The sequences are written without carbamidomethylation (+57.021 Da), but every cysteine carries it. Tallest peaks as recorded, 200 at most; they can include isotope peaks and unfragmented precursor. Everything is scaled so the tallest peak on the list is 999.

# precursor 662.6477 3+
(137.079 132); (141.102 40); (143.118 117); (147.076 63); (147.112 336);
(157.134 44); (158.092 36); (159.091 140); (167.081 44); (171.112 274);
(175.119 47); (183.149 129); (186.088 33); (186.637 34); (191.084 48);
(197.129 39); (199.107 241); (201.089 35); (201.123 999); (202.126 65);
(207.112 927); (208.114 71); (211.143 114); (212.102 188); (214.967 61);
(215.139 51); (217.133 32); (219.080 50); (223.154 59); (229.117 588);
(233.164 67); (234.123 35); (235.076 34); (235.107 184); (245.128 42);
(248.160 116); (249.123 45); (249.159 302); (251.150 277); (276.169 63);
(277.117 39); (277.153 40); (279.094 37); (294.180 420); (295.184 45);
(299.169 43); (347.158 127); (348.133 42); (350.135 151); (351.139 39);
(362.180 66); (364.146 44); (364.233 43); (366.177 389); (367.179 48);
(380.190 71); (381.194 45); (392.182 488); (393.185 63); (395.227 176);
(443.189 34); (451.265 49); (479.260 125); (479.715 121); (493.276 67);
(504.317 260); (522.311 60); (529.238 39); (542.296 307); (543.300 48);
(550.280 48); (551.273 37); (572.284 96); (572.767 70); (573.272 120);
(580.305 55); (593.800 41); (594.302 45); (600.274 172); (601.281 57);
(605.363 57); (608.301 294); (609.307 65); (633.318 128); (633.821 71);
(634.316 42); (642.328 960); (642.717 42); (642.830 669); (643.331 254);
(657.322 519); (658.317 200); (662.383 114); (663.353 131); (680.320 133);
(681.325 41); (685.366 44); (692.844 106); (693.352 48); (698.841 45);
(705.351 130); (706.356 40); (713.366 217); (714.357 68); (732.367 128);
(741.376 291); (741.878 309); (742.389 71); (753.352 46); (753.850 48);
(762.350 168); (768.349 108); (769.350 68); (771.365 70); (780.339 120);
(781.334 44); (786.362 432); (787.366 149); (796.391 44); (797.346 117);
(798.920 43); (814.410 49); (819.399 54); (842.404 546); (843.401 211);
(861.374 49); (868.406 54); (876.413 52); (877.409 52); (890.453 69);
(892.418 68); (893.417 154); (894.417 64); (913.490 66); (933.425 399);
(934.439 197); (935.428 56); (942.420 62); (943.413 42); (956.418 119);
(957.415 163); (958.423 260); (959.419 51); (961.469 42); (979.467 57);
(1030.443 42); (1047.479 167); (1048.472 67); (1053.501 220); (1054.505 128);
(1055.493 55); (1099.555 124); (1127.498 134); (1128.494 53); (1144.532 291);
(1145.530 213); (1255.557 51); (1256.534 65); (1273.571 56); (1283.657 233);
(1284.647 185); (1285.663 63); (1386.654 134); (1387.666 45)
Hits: {"AYDIHLEPNFEDFTFK": "99%"}
Modified residues: none | Calculated monoisotopic mass: 1984.9207 Da | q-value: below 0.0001 | Protein match: Aminopeptidase N (A0A7M7QIJ2) | Position in protein: 1803-1818 | Species: Nasonia vitripennis | Neutral mass: 1984.921 Da
Peak assignments: {"147.112": "y1", "207.112": "a2", "208.114": "a2 M+1", "235.107": "b2", "276.169": "y2-H2O", "277.153": "y2-NH3", "294.180": "y2", "295.184": "y2 M+1", "350.135": "b3", "351.139": "b3 M+1", "362.180": "internal HLE-H2O", "364.233": "internal IHL", "366.177": "internal DIH", "367.179": "internal DIH M+1", "380.190": "internal HLE", "392.182": "internal YDI", "393.185": "internal YDI M+1", "395.227": "y3", "479.260": "internal DIHL", "493.276": "internal IHLE", "529.238": "internal YDIH", "542.296": "y4", "543.300": "y4 M+1", "572.284": "a5", "572.767": "y9 2+", "600.274": "b5", "601.281": "b5 M+1", "657.322": "y5", "685.366": "a6", "713.366": "b6", "753.352": "y12-H2O 2+", "753.850": "y12-NH3 2+", "762.350": "y12 2+", "768.349": "y6-H2O", "769.350": "y6-H2O M+1", "786.362": "y6", "787.366": "y6 M+1", "814.410": "a7", "842.404": "b7", "843.401": "b7 M+1", "876.413": "y14 2+", "933.425": "y7", "1030.443": "y8-NH3", "1047.479": "y8", "1053.501": "b9", "1054.505": "b9 M+1", "1127.498": "y9-NH3", "1128.494": "y9-NH3 M+1", "1144.532": "y9", "1145.530": "y9 M+1", "1255.557": "y10-H2O", "1256.534": "y10-NH3", "1273.571": "y10", "1386.654": "y11", "1387.666": "y11 M+1"}

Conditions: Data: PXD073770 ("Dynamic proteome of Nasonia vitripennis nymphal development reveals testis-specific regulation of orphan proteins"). Organism: Nasonia vitripennis. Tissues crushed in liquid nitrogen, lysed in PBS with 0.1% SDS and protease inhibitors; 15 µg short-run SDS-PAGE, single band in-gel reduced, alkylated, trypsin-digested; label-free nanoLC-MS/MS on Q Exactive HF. The proteins underwent trypsin digestion. Mass spectrometer used: Q Exactive HF.